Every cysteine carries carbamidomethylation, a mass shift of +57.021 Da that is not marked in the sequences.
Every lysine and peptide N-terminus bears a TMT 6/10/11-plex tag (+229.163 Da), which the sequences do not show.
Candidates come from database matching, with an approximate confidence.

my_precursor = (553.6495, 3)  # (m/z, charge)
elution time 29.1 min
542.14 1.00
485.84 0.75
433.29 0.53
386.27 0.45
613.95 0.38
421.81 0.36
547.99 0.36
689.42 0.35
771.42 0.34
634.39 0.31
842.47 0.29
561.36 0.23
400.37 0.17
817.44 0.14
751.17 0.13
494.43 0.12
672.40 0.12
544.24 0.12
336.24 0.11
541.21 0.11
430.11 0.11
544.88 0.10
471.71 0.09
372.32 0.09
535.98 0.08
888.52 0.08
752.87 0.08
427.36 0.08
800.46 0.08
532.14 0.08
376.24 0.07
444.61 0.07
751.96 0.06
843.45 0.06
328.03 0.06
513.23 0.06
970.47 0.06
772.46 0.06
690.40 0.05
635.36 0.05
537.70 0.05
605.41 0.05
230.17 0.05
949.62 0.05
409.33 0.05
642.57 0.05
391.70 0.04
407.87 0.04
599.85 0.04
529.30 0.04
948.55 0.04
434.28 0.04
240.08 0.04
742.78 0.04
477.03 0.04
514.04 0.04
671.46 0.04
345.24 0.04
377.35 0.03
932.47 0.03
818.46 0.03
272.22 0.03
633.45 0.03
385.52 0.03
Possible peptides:
1. LYQHAQQQGK, probability 99%
Chemical formula: C68[13C]8H121N19[15N]2O20 | Theoretical neutral mass: 1657.9306 Da | Precursor error: -2.4 ppm | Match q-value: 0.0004 | Protein match: Latent-transforming growth factor beta-binding protein 1 (Ltbp1, Q8CG19) | Protein positions: 434-443 | Protein's organism: Mus musculus | Neutral mass: 1657.927 Da | Order taken from the database: L1-Q3
Fragment annotation: 345.24 (y4++); 376.24 (y1); 386.27 (b4++); 409.33 (y5++); 421.81 (b5++); 433.29 (y2); 434.28 (y2 13C); 485.84 (b6++); 541.21 (b7-H2O++ or b7-NH3++); 544.24 (y3-NH3); 547.99 (p-H2O+++); 561.36 (y3); 613.95 (b8++); 634.39 (b3); 635.36 (b3 13C); 672.40 (y4-NH3); 689.42 (y4); 690.40 (y4 13C); 771.42 (b4); 772.46 (b4 13C); 800.46 (y5-NH3); 817.44 (y5); 818.46 (y5 13C); 842.47 (b5); 843.45 (b5 13C); 888.52 (y6); 970.47 (b6)

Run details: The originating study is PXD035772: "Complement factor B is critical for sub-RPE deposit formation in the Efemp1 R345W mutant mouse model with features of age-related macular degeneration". Sample origin: Mus musculus. Protein digestion was performed with trypsin. The instrument in this experiment was Orbitrap Fusion Lumos; ions were fragmented by CID. Expect fragment mass errors of up to 0.5 m/z.